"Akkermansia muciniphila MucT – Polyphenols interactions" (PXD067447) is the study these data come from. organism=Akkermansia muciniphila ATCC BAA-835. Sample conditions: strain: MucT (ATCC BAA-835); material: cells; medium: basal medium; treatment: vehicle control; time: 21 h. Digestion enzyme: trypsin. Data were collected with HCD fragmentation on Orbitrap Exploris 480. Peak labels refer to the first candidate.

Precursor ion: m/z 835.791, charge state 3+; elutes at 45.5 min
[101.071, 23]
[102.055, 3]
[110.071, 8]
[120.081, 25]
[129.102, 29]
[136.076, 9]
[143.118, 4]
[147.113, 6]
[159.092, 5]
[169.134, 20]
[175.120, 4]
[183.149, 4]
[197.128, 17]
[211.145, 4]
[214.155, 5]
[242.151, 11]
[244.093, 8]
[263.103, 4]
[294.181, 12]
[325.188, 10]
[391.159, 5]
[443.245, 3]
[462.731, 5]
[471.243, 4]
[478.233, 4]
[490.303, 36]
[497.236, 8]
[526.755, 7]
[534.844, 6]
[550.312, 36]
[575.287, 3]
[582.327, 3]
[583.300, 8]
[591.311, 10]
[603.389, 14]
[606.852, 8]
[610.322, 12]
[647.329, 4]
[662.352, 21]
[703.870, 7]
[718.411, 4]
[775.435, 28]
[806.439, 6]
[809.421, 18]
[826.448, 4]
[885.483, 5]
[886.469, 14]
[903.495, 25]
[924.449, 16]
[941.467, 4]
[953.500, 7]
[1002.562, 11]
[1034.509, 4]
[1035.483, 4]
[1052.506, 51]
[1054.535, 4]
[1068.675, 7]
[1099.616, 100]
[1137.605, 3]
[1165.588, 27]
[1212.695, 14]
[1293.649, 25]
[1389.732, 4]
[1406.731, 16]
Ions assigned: 147.113 (y1+ +K); 294.181 (y2+ +F); 197.128 (y3++ +V); 490.303 (y4+ +P); 603.389 (y5+ +L); 718.411 (y6+ +D); 775.435 (y7+ +G); 903.495 (y8+ +Q); 1002.562 (y9+ +V); 1099.616 (y10+ +P); 550.312 (y10++); 1212.695 (y11+ +L); 606.852 (y11++); 478.233 (b4+); 591.311 (b5+ +L); 662.352 (b6+ +A); 809.421 (b7+ +F); 924.449 (b8+ +D); 462.731 (b8++); 1052.506 (b9+ +Q); 526.755 (b9++); 1165.588 (b10+ +L); 583.300 (b10++); 1293.649 (b11+ +Q); 647.329 (b11++); 1406.731 (b12+ +L); 703.870 (b12++); 129.102 (y1-H2O+); 885.483 (y8-H2O+); 886.469 (y8-NH3+); 443.245 (y8-H2O++); 1035.483 (b9-NH3+); 183.149 (int(LP-CO)); 211.145 (int(LP)); 214.155 (int(QL-CO)); 242.151 (int(QL)); 244.093 (int(DQ)); 263.103 (int(FD)); 325.188 (int(PVQ)); 391.159 (int(FDQ)); 497.236 (int(PVQGD)); 610.322 (int(PVQGDL)); 101.071 (imm(Q)); 102.055 (imm(E)); 120.081 (imm(F)); 136.076 (imm(Y))
Candidates, best first:
1. KGYELAFDQLQLPVQGDLPVFK (strong, 90%)
PTMs: none
Formula: C118H181N27O33
Theoretical neutral mass: 2504.3315 Da
From protein: beta-galactosidase (Amuc_0824, B2UQC2)
Protein positions: 768-789
Neutral mass: 2504.351 Da
Residues the ladder does not order: K1-E4